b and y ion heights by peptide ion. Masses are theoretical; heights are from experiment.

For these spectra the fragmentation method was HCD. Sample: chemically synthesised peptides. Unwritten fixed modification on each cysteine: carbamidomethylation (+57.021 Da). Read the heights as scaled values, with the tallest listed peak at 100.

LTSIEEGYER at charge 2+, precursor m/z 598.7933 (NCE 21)
175.119[5] y1
215.139[75] b2
302.171[7] b3
304.162[5] y2
391.669[3] y6²⁺
415.255[9] b4
448.211[3] y7²⁺
467.225[5] y3
491.727[25] y8²⁺
524.246[32] y4
542.251[20] y9²⁺
544.298[9] b5
653.289[34] y5
673.340[5] b6
730.362[1] b7
782.332[71] y6
895.416[19] y7
982.448[100] y8
1083.495[14] y9

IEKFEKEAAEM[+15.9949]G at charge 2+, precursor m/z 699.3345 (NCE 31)
223.075[100] y2
243.134[47] b2
352.117[24] y3
371.229[15] b3
423.154[14] y4
494.192[10] y5
518.297[25] b4
578.271[100] y10²⁺
588.301[24] b10²⁺
642.792[26] y11²⁺
647.340[21] b5
661.818[16] b11²⁺
751.329[23] y7
775.435[8] b6
880.372[26] y8
904.477[10] b7
1027.440[63] y9
1046.552[27] b9
1155.535[23] y10
1175.594[35] b10

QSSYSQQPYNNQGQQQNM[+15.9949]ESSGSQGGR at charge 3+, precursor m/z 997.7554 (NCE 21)
216.098[2] b2
232.140[2] y2
289.162[13] y3
417.220[6] y4
466.193[6] b4
504.252[6] y5
553.225[4] b5
561.274[9] y6
563.233[4] y11²⁺
627.262[8] y12²⁺
648.306[9] y7
681.284[11] b6
691.292[11] y13²⁺
735.338[15] y8
755.321[4] y14²⁺
783.832[13] y15²⁺
809.342[55] b7
847.861[9] y16²⁺
864.381[9] y9
904.882[11] y17²⁺
906.395[4] b8
961.904[13] y18²⁺
1011.416[6] y10
1043.436[2] y19²⁺
1069.458[9] b9
1091.962[100] y20²⁺
1125.459[11] y11
1155.991[9] y21²⁺
1183.501[4] b10
1220.021[4] y22²⁺
1253.517[6] y12
1263.536[8] y23²⁺
1297.544[4] b11
1381.576[4] y13
1425.603[6] b12
1566.656[4] y15
1610.683[4] b14

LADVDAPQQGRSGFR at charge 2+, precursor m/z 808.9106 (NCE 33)
175.119[6] y1
185.128[3] b2
300.155[7] b3
379.209[1] y3
466.241[3] y4
514.251[2] b5
516.770[7] y9²⁺
552.289[100] y10²⁺
585.288[2] b6
609.802[2] y11²⁺
659.337[29] y12²⁺
716.850[3] y13²⁺
752.369[1] y14²⁺
1032.533[3] y9
1442.702[2] b14

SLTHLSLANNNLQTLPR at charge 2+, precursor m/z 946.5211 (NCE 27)
175.119[5] y1
201.123[4] b2
272.172[42] y2
302.171[2] b3
385.256[13] y3
412.237[2] b8²⁺
439.230[53] b4
486.303[14] y4
552.314[73] b5
614.362[13] y5
639.346[32] b6
727.446[8] y6
752.430[20] b7
795.939[47] y14²⁺
823.467[24] b8
841.489[9] y7
846.463[29] y15²⁺
937.510[42] b9
955.532[15] y8
1051.553[5] b10
1069.575[46] y9
1140.612[66] y10
1165.596[4] b11
1253.696[32] y11
1278.680[7] b12
1340.728[100] y12
1406.739[6] b13
1453.812[36] y13
1590.871[3] y14
1620.870[10] b15

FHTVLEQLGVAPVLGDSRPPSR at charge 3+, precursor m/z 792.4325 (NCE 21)
285.135[60] b2
350.198[15] y6²⁺
386.182[18] b3
485.251[12] b4
590.825[5] y11²⁺
598.335[15] b5
626.344[12] y12²⁺
704.389[48] y14²⁺
727.377[8] b6
760.931[18] y15²⁺
781.440[8] b15²⁺
824.960[22] y16²⁺
855.436[8] b7
889.481[38] y17²⁺
946.023[50] y18²⁺
968.520[15] b8
995.558[25] y19²⁺
1046.081[100] y20²⁺
1124.610[5] b10
1676.901[5] b16

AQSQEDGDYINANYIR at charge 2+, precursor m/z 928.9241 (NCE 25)
175.119[22] y1
200.103[49] b2
287.135[9] b3
288.203[21] y2
415.194[9] b4
451.266[24] y3
544.236[19] b5
565.309[32] y4
636.346[28] y5
659.263[13] b6
716.285[2] b7
721.831[3] y12²⁺
750.389[100] y6
785.860[10] y13²⁺
829.376[41] y14²⁺
831.312[13] b8
863.473[48] y7
893.406[6] y15²⁺
994.375[11] b9
1026.537[43] y8
1107.459[14] b10
1141.564[10] y9
1198.585[44] y10
1221.502[6] b11
1292.539[6] b12
1313.612[50] y11
1406.582[2] b13
1442.655[48] y12
1569.645[2] b14
1570.713[8] y13
1657.745[34] y14
1682.729[3] b15

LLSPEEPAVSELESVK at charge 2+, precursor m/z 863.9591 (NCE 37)
147.113[11] y1
227.175[40] b2
246.181[5] y2
314.207[8] b3
333.213[19] y3
462.256[17] y4
529.790[9] y10²⁺
575.340[23] y5
669.345[1] b6
704.383[10] y6
707.359[4] y13²⁺
791.415[45] y7
890.483[18] y8
961.520[15] y9
1058.573[100] y10
1187.615[16] y11
1316.658[10] y12
1413.711[10] y13
1500.743[5] y14

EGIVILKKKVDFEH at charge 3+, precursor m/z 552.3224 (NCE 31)
156.077[79] y1
187.071[23] b2
285.119[5] y2
300.155[18] b3
387.693[10] y6²⁺
399.224[5] b4
432.188[13] y3
451.740[10] y7²⁺
515.788[28] y8²⁺
547.215[15] y4
572.330[77] y9²⁺
628.872[100] y10²⁺
646.283[21] y5
678.406[79] y11²⁺
734.948[10] y12²⁺
750.445[8] b13²⁺
763.459[13] y13²⁺
774.378[10] y6
902.473[10] y7
1030.568[3] y8

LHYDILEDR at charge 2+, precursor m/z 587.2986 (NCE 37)
175.119[46] y1
251.150[100] b2
290.146[28] y2
414.214[10] b3
419.188[4] y3
529.241[6] b4
530.757[22] y8²⁺
532.273[9] y4
642.325[2] b5
645.357[36] y5
760.384[29] y6
923.447[61] y7
1060.506[2] y8

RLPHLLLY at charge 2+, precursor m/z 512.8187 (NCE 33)
182.081[8] y1
252.656[47] b4²⁺
270.192[2] b2
295.165[11] y2
309.198[100] b5²⁺
365.740[52] b6²⁺
367.245[2] b3
422.282[9] b7²⁺
504.304[56] b4
617.388[21] b5
730.472[17] b6
843.556[3] b7

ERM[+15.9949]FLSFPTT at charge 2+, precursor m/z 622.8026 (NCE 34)
120.066[12] y1
221.113[25] y2
286.151[5] b2
318.166[100] y3
347.173[2] b5²⁺
390.689[4] b6²⁺
433.186[3] b3
465.234[7] y4
552.266[4] y5
580.255[6] b4
665.350[7] y6
693.339[14] b5
780.371[33] b6
927.439[74] b7

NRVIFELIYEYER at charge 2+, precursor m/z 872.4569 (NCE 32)
175.119[100] y1
271.151[40] b2
370.220[10] b3
467.225[64] y3
483.304[10] b4
596.267[6] y4
985.499[66] y7
1114.542[35] y8
1148.646[19] b9
1261.610[61] y9
1277.689[60] b10
1374.694[53] y10
1473.762[45] y11
1569.795[33] b12

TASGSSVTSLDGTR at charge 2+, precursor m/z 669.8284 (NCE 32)
173.092[44] b2
175.119[5] y1
260.124[8] b3
317.146[2] b4
333.188[42] y3
404.178[2] b5
448.215[12] y4
491.210[2] b6
561.299[11] y5
590.278[1] b7
648.331[35] y6
749.379[100] y7
848.447[30] y8
935.479[40] y9
1022.511[19] y10
1079.533[26] y11
1166.565[46] y12